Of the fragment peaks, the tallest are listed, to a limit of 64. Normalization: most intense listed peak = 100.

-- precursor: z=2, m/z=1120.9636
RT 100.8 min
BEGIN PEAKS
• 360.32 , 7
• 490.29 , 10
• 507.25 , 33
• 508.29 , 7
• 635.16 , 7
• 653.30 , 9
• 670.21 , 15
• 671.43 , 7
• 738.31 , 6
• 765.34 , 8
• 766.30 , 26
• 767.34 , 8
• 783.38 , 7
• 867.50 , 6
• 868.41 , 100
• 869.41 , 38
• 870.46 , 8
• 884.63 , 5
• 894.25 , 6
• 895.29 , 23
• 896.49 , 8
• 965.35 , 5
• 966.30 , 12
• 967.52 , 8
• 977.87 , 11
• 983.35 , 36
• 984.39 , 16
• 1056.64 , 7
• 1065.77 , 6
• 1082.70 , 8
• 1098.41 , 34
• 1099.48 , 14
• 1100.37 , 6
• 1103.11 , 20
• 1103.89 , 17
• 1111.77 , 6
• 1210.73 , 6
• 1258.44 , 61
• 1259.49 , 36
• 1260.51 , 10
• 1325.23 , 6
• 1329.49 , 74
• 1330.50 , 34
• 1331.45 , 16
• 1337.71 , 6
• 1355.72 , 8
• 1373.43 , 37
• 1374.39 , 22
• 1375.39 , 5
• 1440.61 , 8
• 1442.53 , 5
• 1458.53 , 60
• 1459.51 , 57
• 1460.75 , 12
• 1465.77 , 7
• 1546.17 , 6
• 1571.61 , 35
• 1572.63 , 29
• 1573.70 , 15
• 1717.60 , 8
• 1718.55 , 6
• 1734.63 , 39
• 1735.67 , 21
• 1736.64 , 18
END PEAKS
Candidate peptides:
* GNDGYYIEAC[Carbamidomethyl]DDPTYFQGR, probability 99%
Formula: C97H133N25O35S; Precursor error: +0.4 ppm; Cleavages seen: 10 of 18; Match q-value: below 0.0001; Measured neutral mass: 2239.913 Da; Stretches of unproven order: G1-D3, G4-Y5, P13-Y15, Q17-R19
Marked peaks: 360.32 is y3; 490.29 is y4-NH3 or b5-NH3; 507.25 is y4; 508.29 is y4 isotope; 653.30 is y5-NH3 or b6-NH3; 670.21 is b6 or y5; 765.34 is b7-H2O; 766.30 is b7-NH3; 767.34 is b7-NH3 isotope; 783.38 is b7; 868.41 is y7; 869.41 is y7 isotope; 894.25 is b8-H2O; 895.29 is b8-NH3; 896.49 is b8-NH3 isotope; 966.30 is b9-NH3; 977.87 is y16 2+; 983.35 is y8 or b9; 1098.41 is y9; 1099.48 is y9 isotope; 1258.44 is y10; 1259.49 is y10 isotope; 1329.49 is y11; 1330.50 is y11 isotope; 1373.43 is b12; 1374.39 is b12 isotope; 1440.61 is y12-H2O; 1442.53 is a13; 1458.53 is y12; 1459.51 is y12 isotope; 1571.61 is y13; 1572.63 is y13 isotope; 1717.60 is b15-NH3; 1718.55 is b15-NH3 isotope; 1734.63 is y14; 1735.67 is y14 isotope

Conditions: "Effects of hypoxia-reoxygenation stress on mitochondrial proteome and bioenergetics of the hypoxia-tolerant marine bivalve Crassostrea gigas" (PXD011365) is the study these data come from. organism=Magallana gigas. The sample: material: gill mitochondria; extract: phosphoprotein-enriched mitochondrial proteins. Proteolysis was carried out with trypsin. The peptide ions were fragmented by CID. Fragments were measured at unit resolution, so match them within 0.5 m/z.